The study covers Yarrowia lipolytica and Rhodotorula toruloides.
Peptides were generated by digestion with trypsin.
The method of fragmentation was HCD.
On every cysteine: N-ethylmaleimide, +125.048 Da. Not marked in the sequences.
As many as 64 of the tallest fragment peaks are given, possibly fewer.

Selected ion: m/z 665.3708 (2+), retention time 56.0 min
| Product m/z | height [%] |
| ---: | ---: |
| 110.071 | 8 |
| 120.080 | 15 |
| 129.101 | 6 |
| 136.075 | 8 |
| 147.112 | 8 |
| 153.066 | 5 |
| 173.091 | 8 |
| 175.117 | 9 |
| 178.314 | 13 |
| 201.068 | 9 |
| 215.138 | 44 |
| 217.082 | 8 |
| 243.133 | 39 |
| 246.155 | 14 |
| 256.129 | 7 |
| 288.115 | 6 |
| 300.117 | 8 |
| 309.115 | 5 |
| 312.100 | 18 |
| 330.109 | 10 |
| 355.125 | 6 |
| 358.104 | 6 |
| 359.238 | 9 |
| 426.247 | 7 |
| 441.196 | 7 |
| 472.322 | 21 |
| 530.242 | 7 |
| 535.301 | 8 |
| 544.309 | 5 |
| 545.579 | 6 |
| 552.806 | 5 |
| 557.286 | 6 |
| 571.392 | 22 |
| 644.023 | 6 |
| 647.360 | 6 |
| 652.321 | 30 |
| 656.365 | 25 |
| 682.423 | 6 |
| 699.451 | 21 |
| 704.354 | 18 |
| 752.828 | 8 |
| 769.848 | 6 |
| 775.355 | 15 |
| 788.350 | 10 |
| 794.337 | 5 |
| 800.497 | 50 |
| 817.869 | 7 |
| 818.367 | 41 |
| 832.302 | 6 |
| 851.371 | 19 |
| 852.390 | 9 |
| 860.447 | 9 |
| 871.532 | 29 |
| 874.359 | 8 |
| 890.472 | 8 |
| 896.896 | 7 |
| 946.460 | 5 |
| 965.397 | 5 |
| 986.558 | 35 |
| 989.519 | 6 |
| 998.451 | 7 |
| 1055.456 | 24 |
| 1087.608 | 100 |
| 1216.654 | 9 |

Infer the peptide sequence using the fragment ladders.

Given a precursor m/z of 665.3708 and a charge of 2+, the neutral mass equals 1328.727 Da.

The y-ion series, read from the C-terminus, with a start of 19.018 (water plus a proton):
y1 175.117: +156.099 = R
y2 246.155: +71.038 = A
y3 359.238: +113.083 = L/I
y4 472.322: +113.084 = L/I
y5 571.392: +99.070 = V
y6 699.451: +128.059 = Q
y7 800.497: +101.046 = T
y8 871.532: +71.035 = A
y9 986.558: +115.026 = D
y10 1087.608: +101.050 = T
y11 1216.654: +129.046 = E
From the final y ion to the whole peptide (MH+): 113.08 = L/I

In the b series, reading runs from the N-terminus and begins at a proton (1.007):
b2 243.133: +242.126 = a gap consistent with E + L/I, or K + N
b 530.242: +287.109 = a gap consistent with T + W

Peptide: LETDATQVLIAR | calculated mass: 1328.730 Da. The ladders do not distinguish L from I.

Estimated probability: 99%
Assignments: 173.091 = int AT | 175.117 = y1 | 215.138 = a2 | 217.082 = int TD | 243.133 = b2 | 246.155 = y2 | 359.238 = y3 | 441.196 = b4-H2O | 472.322 = y4 | 530.242 = b5 | 535.301 = y10-H2O++ | 544.309 = y10++ | 571.392 = y5 | 656.365 = p-H2O++ | 682.423 = y6-NH3 | 699.451 = y6 | 800.497 = y7 | 871.532 = y8 | 986.558 = y9 | 1087.608 = y10 | 1216.654 = y11